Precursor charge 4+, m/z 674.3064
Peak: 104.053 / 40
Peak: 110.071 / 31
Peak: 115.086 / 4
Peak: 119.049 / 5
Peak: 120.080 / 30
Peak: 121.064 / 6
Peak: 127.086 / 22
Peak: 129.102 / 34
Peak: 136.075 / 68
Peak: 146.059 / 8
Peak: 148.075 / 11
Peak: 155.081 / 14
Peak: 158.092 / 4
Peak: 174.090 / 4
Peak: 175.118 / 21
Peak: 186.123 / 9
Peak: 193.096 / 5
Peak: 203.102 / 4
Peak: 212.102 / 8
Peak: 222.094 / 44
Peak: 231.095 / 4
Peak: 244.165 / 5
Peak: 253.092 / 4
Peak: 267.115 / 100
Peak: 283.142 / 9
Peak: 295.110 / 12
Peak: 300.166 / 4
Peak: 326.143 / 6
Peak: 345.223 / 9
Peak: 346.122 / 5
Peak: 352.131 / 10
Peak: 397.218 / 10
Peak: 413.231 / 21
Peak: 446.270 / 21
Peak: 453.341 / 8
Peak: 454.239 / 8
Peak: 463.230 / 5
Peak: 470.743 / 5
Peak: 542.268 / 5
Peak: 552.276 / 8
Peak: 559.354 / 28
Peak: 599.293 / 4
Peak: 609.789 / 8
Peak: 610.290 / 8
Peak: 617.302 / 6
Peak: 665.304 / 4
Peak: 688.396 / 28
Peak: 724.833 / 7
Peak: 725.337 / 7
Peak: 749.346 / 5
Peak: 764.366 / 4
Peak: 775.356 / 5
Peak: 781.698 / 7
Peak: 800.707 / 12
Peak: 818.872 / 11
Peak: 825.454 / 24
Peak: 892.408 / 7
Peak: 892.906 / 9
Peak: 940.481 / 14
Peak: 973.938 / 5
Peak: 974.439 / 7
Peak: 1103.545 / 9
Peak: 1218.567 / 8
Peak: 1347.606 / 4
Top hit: MYGPGGGKYFSTTEDYDHEITGLR
Probability: 0.99
Modified residues: none
Error: -3.8 ppm
Explained intensity: 79%
Bonds covered: 18 of 23
Source protein: Pancreatic adenocarcinoma up-regulated factor (ZG16B, Q96DA0)
Observed mass: 2693.196 Da
Labelled peaks: a2 (267.115), immonium Y (136.075), immonium M (104.053), immonium H (110.071), immonium F (120.080), y5 (559.354), y6 (688.396), y7 (825.454), internal GP-CO (127.086), y4 (446.270), y1 (175.118), y7(2+) (413.231), internal GP (155.081), y8 (940.481), y22(3+) (800.707), b2 (295.110), y14(2+) (818.872), b3 (352.131), internal PGGGK (397.218), internal GK (186.123), y15(2+) M+1 (892.906), y9 (1103.545), y3 (345.223), y10(2+) M+1 (610.290), y10 (1218.567), internal GPG (212.102), y9(2+) (552.276), y10(2+) (609.789), y12(2+) M+1 (725.337), y12(2+) (724.833), y16(2+) M+1 (974.439), y15(2+) (892.408), y21(3+) (781.698), internal TED (346.122), y13(2+) (775.356), y16(2+) (973.938), y8(2+) (470.743), y20(3+) (749.346), b13 (1347.606), b13-H2O(2+) (665.304), internal DH (253.092), y1-NH3 (158.092), internal TT (203.102), internal GGGK (300.166), internal TE (231.095)

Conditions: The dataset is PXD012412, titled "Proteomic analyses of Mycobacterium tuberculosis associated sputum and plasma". Species in the dataset: Mycobacterium tuberculosis and Homo sapiens. Proteolysis: trypsin. Recorded with HCD fragmentation (instrument: Q Exactive).